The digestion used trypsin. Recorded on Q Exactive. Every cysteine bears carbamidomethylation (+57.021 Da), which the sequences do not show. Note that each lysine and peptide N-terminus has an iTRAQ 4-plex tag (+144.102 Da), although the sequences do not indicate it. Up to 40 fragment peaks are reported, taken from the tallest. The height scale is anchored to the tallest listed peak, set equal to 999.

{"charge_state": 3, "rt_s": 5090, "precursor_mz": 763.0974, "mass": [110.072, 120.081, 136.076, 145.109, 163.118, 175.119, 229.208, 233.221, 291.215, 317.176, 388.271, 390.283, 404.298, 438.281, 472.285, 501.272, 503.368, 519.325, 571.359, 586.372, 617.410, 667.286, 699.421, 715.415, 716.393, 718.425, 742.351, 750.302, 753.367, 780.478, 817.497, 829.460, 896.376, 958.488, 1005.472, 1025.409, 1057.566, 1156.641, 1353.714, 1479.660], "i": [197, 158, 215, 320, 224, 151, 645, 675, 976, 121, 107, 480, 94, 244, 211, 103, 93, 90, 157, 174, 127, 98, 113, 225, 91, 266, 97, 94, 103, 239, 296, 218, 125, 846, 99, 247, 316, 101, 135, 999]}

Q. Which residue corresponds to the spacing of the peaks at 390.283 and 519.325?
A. Spacing 129.042 -> glutamate (E), residue mass 129.043.

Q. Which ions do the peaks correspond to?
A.
145.109,tag ion
291.215,y1
390.283,y2
519.325,y3
586.372,b4
715.415,b5
718.425,y5
817.497,y6
829.460,b6
958.488,b7
1057.566,b8
1156.641,b9
1353.714,b11-18

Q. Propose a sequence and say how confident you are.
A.
1. QSLLENEVVNTVVAQEVK, probability 0.99

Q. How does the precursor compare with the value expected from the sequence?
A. Since the calculated m/z is 763.0964, the error works out to +1.3 ppm.